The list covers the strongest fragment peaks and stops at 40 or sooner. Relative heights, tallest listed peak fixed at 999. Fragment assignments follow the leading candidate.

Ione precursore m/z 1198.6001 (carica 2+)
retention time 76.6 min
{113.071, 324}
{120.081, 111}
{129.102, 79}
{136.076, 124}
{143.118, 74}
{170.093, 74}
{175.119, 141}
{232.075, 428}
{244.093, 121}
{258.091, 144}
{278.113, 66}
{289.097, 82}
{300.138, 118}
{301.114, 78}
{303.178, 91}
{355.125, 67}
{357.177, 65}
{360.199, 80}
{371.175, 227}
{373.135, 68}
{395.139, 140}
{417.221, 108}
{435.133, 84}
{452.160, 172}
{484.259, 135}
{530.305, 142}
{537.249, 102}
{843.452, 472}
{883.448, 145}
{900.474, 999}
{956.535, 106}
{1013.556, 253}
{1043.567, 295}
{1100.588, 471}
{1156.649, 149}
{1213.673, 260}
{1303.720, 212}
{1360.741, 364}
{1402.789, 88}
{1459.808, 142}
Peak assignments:
y3 +ARG: 303.18
y4 +N: 417.22
y5 +L: 530.31
y8 +PC(cam)I: 900.47
y9 +L: 1013.56
y10 +S: 1100.59
y11 +L: 1213.67
y12 +F: 1360.74
y13 +V: 1459.81
b2 +(carb)-GM: 232.08
b3 +Y: 395.14
b4 +G: 452.16
y8-NH3: 883.45
internal EN: 244.09
internal PC(cam): 258.09
internal ENE-H2O: 355.13
internal IEN: 357.18
internal LPC(cam): 371.18
internal ENE: 373.14
internal LPC(cam)I: 484.26
imm. F: 120.08
imm. Y: 136.08
Sequences that fit:
#1 (carb)-GMYGIENEVFLSLPC(cam)ILNARG (99%)
Modifications: carbamylation on the N-terminus and carbamidomethylation on C15; Theoretical neutral mass: 2395.1664 Da; Mass error: +8.0 ppm; Bonds covered: 12 of 20; Protein match: L-lactate dehydrogenase B chain (LDHB, P07195); Location: 280-300; Residues whose order the peaks leave open: G1-M2, I5-E8, P14-I16, A19-G21

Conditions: The sample analysed here came from Homo sapiens. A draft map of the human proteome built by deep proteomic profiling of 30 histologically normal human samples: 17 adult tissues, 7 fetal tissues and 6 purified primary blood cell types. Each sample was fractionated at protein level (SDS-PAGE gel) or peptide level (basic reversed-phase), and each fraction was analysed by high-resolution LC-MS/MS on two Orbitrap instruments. Fragmentation by HCD.